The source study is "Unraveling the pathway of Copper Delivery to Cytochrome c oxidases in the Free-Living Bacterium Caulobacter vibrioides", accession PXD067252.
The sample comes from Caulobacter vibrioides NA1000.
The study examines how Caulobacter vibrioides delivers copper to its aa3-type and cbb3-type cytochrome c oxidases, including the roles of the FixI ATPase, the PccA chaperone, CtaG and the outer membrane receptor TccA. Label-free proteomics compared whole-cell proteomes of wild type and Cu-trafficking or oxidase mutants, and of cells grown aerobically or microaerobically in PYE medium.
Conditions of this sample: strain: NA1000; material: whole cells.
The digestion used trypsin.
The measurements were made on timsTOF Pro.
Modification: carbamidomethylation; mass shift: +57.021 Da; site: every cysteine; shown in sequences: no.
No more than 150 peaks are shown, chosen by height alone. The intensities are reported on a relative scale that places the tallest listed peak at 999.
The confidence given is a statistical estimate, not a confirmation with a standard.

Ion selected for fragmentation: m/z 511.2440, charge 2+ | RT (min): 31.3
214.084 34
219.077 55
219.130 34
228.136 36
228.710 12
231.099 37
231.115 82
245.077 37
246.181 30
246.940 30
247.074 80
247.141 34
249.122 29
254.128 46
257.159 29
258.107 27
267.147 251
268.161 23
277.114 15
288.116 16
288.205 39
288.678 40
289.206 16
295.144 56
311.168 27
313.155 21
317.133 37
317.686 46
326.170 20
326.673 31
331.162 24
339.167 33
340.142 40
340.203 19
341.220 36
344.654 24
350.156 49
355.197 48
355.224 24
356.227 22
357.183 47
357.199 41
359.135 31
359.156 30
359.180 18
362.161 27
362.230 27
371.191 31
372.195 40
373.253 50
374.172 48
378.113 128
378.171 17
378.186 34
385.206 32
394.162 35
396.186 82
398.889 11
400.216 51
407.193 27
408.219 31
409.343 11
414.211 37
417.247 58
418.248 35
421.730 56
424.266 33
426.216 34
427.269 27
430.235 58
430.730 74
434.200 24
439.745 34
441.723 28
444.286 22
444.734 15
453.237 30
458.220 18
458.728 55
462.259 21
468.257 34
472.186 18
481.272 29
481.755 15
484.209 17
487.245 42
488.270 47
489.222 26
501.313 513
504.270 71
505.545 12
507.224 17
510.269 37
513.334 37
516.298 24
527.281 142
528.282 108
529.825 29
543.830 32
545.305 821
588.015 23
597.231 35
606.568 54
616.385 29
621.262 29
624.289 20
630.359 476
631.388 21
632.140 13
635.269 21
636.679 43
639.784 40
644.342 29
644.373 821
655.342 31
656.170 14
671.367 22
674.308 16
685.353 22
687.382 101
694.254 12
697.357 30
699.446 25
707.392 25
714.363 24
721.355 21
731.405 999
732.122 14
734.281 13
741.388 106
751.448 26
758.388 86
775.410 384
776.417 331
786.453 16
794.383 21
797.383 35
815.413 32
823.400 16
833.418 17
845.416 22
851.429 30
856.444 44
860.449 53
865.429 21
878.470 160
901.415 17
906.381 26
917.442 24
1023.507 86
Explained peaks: y2 +LR 288.21, y3 +E 417.25, y4 +Q 545.31, y5 +V 644.37, y6 +M 775.41, b2 +DM 247.07, b3 +M 378.11, b6 +VQE 734.28, y3-NH3 400.22, y6-NH3 758.39, y7-H2O 2+ 444.73, a2 219.08, int. QEL 371.19, y2 isotope 289.21, y3 isotope 418.25, y6 isotope 776.42
Candidates:
  DMMVQELR: 0.99
Modifications: none | Calculated monoisotopic mass: 1020.4732 Da | Matched intensity: 30% | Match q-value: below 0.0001 | Protein's organism: Caulobacter vibrioides | Precursor neutral mass: 1020.473 Da